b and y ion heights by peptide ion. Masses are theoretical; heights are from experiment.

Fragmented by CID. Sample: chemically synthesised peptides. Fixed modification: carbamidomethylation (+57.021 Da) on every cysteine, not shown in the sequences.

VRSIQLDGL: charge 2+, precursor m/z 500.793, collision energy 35
```text
(189.123,330) = y2
(228.650,10) = b4++
(256.177,120) = b2
(292.679,30) = b5++
(304.150,270) = y3
(343.209,40) = b3
(349.221,70) = b6++
(406.735,140) = b7++
(417.234,440) = y4
(435.246,370) = b8++
(451.259,30) = y8++
(456.293,370) = b4
(545.293,170) = y5
(584.352,1000) = b5
(658.377,20) = y6
(697.436,780) = b6
(745.409,70) = y7
(812.462,740) = b7
(869.484,300) = b8
```

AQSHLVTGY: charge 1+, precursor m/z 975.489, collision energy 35
```text
(424.194,80) = b4
(537.278,490) = b5
(552.303,10) = y5
(636.346,1000) = b6
(689.362,100) = y6
(737.394,520) = b7
(776.394,330) = y7
(794.416,380) = b8
```

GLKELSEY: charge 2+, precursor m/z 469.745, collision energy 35
```text
(171.113,93) = b2
(182.081,463) = y1
(299.208,37) = b3
(311.124,74) = y2
(379.208,56) = b7++
(384.692,19) = y6++
(398.156,519) = y3
(428.250,37) = b4
(441.234,74) = y7++
(511.240,37) = y4
(541.334,741) = b5
(628.366,185) = b6
(640.282,130) = y5
(757.409,1000) = b7
(768.377,463) = y6
```

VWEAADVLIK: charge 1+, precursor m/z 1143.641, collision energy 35
```text
(373.281,90) = y3
(415.198,80) = b3
(472.349,350) = y4
(486.235,120) = b4
(557.272,130) = b5
(587.376,150) = y5
(658.413,100) = y6
(672.299,380) = b6
(729.451,250) = y7
(771.367,640) = b7
(858.493,150) = y8
(884.451,1000) = b8
(997.535,450) = b9
(1044.572,50) = y9
```

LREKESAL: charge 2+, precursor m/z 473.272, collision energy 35
```text
(203.139,83) = y2
(264.169,12) = b4++
(270.192,107) = b2
(290.171,36) = y3
(328.690,143) = b5++
(372.206,167) = b6++
(399.235,560) = b3
(407.725,1000) = b7++
(416.730,881) = y7++
(419.214,24) = y4
(527.330,226) = b4
(547.309,36) = y5
(656.373,238) = b5
(676.351,48) = y6
(743.405,107) = b6
(814.442,83) = b7
(832.452,36) = y7
```

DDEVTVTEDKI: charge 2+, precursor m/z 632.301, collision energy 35
```text
(231.061,90) = b2
(260.197,40) = y2
(360.104,250) = b3
(375.224,400) = y3
(403.219,20) = y7++
(452.753,30) = y8++
(459.172,370) = b4
(504.266,200) = y4
(517.274,90) = y9++
(560.220,200) = b5
(566.754,510) = b10++
(574.788,90) = y10++
(605.314,1000) = y5
(659.288,220) = b6
(704.383,170) = y6
(760.336,120) = b7
(805.430,540) = y7
(889.379,340) = b8
(904.499,130) = y8
(1004.405,110) = b9
(1033.541,80) = y9
(1132.500,330) = b10
```

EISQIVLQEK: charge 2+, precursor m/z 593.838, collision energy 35
```text
(243.134,70) = b2
(276.155,140) = y2
(330.166,20) = b3
(365.229,40) = y6++
(404.214,390) = y3
(429.258,90) = y7++
(458.225,50) = b4
(472.774,300) = y8++
(517.298,900) = y4
(529.316,40) = y9++
(571.309,170) = b5
(616.366,1000) = y5
(670.377,150) = b6
(729.451,470) = y6
(783.461,150) = b7
(857.509,80) = y7
(911.520,70) = b8
(944.541,430) = y8
(1040.562,70) = b9
(1057.625,10) = y9
```